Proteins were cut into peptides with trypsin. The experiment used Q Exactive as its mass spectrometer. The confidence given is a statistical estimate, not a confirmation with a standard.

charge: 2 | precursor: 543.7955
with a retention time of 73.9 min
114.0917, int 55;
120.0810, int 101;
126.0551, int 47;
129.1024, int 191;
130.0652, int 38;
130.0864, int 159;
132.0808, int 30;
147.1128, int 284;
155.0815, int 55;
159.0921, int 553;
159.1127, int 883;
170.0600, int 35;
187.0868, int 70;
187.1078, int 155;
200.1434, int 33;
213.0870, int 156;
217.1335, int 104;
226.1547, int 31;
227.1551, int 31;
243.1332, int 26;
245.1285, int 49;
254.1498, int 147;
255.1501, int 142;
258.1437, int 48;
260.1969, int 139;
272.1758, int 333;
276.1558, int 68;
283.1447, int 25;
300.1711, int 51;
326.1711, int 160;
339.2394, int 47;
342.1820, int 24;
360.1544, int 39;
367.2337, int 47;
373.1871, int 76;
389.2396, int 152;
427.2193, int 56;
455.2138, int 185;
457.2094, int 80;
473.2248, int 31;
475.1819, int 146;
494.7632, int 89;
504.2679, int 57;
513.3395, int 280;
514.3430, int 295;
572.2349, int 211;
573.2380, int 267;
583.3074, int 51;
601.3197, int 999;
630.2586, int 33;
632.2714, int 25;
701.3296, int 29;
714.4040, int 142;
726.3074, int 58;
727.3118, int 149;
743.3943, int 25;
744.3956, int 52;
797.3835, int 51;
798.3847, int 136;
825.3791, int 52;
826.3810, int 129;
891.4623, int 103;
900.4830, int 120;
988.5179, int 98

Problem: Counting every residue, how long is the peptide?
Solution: Number of residues: 9.

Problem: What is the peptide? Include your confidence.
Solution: SVWIPDLEK
How sure: very strong
Alternative assignments: n/a

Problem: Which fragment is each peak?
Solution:
147.1128 y1+
276.1558 y2+
389.2396 y3+
504.2679 y4+
601.3197 y5+
714.4040 y6+
900.4830 y7+
187.1078 b2+
373.1871 b3+
129.1024 y1-H2O+
130.0864 y1-NH3+
258.1437 y2-H2O+
583.3074 y5-H2O+
159.1127 a2+
213.0870 int(PD)
243.1332 int(LE)
272.1758 int(WI-CO)
300.1711 int(WI)
326.1711 int(IPD)
455.2138 int(PDLE)
159.0921 imm(W)